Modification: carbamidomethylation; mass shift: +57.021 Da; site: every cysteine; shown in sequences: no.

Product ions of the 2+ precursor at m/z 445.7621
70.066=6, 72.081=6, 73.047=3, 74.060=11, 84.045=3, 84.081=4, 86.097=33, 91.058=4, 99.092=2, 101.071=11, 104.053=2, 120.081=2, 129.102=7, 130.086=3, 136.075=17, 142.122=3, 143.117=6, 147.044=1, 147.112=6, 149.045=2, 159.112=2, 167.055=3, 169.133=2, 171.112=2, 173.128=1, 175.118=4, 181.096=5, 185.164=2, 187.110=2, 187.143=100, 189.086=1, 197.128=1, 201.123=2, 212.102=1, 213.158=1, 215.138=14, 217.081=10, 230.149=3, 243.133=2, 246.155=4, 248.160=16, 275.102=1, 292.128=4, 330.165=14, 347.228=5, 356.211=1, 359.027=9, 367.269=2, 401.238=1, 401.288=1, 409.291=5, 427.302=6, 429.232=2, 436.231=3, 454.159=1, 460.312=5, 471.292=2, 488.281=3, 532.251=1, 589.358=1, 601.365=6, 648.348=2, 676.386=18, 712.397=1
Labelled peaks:
147.112 → y1 +K
248.160 → y2 +T
347.228 → y3 +V
460.312 → y4 +L
589.358 → y5 +E
676.386 → y6 +S
215.138 → b2 +TL
129.102 → y1-H2O
130.086 → y1-NH3
230.149 → y2-H2O
197.128 → b2-H2O
74.060 → a1
187.143 → a2
173.128 → int(LS-CO)
185.164 → int(LV-CO)
189.086 → int(SE-CO)
201.123 → int(LS)
213.158 → int(LV)
217.081 → int(SE)
243.133 → int(EL)
330.165 → int(LSE)
429.232 → int(SELV)
72.081 → immonium V
84.045 → immonium E-H2O
84.081 → immonium K-NH3
86.097 → immonium L/I
Candidates:
#1 TLSELVTK - high
Modified residues: none
Elemental formula: C39H71N9O14
Precursor error: -2.7 ppm
Cleavages seen: 6 of 7
Source protein: Cysteine--tRNA ligase (YNL247W, P53852)
Residues: 538-545
Measured neutral mass: 889.510 Da

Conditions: Source species: Saccharomyces cerevisiae. Recorded for this sample: strain: S288c (ATCC 204508); material: tryptic digest of whole cells with spiked-in protein digests; spike-in mixture: sample 1. Digest: trypsin. Spectra were recorded on Q Exactive using HCD fragmentation.